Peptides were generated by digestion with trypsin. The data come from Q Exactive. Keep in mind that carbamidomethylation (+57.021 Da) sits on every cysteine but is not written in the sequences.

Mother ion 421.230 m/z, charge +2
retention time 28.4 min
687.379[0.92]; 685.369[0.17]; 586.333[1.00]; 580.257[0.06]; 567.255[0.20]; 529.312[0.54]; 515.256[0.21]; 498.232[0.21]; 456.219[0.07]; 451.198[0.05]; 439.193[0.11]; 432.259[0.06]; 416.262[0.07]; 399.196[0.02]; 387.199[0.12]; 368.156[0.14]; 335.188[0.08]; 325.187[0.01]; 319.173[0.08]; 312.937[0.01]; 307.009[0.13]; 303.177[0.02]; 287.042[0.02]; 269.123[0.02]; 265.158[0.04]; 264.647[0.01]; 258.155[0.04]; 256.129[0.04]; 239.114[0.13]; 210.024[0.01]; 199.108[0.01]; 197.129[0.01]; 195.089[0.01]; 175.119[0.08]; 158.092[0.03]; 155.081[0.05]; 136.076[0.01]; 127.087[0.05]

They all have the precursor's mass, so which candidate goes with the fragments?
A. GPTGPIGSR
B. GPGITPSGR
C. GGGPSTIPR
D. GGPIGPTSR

A, namely GPTGPIGSR. A count of matched b and y ions gives 9 for A, 5 for B, 2 for C and 2 for D.

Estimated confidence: 99%
Assignments: 127.087 a2, 155.081 b2, 158.092 y1-NH3, 175.119 y1, 199.108 internal-PT, 256.129 b3, 265.158 y5++, 319.173 y3, 325.187 internal-GPIG, 335.188 y7-H2O++, 432.259 y4, 529.312 y5, 586.333 y6, 687.379 y7